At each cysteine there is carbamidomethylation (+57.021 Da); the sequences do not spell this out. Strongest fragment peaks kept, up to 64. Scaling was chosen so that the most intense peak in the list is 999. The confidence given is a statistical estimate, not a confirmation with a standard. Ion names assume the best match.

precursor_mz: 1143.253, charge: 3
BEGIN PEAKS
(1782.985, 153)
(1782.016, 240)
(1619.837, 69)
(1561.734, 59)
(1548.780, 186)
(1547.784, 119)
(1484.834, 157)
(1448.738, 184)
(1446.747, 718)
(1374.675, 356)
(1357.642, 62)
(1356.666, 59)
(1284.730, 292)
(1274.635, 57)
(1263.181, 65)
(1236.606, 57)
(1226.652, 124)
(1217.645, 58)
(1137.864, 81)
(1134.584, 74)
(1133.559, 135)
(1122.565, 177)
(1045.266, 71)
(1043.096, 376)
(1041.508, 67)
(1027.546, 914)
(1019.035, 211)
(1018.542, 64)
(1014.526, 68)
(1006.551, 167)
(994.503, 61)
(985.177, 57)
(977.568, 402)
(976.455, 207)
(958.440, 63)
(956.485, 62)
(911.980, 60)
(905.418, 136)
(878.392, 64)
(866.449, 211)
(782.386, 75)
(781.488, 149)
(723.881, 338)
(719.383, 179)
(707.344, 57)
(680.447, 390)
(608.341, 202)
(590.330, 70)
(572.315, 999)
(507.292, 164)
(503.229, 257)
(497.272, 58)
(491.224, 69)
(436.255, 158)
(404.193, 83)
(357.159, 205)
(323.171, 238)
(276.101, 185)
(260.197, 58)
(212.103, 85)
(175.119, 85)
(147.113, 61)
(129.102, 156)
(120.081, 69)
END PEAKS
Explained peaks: {"y1 +R": 175.119, "y5": 572.315, "y6 +F": 719.383, "y7 +F": 866.449, "y8 +Q": 994.503, "y9 +Q": 1122.565, "y12 +PNL": 1446.747, "y12++": 723.881, "y13 +T": 1547.784, "y18++": 1027.546, "y22++": 1226.652, "b10": 905.418, "b11 +A": 976.455, "b15": 1374.675, "y10-H2O": 1217.645, "y18-H2O++": 1018.542, "y18-NH3++": 1019.035, "b11-H2O": 958.440, "b15-H2O": 1356.666, "internal PN": 212.103, "internal PPQ": 323.171, "internal QQF": 404.193, "internal PPQL": 436.255, "internal PPQLA": 507.292, "internal PPQLAT": 608.341, "immonium F": 120.081, "y13 iso1": 1548.780}
Suggested sequence: GYGMASPGLAAPSLTPPQLATPNLQQFFPQATR, fairly confident, 90%
Elemental formula: C155H239N41O45S | Theoretical neutral mass: 3426.7394 Da | Explained intensity: 56% | Backbone bonds with an ion: 11 of 32 | Source protein: Cip1-interacting zinc finger protein (CIZ1, Q9ULV3) | Protein positions: 124-156 | Taxon: Homo sapiens

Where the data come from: In terms of species, the sample is from Homo sapiens. Conditions of this sample: strain: K562; material: nuclear fraction; extract: total protein; method: nanoLC-MS/MS Q Exactive Plus, data-dependent. Cleavage enzyme: trypsin. MS/MS fragmentation: HCD.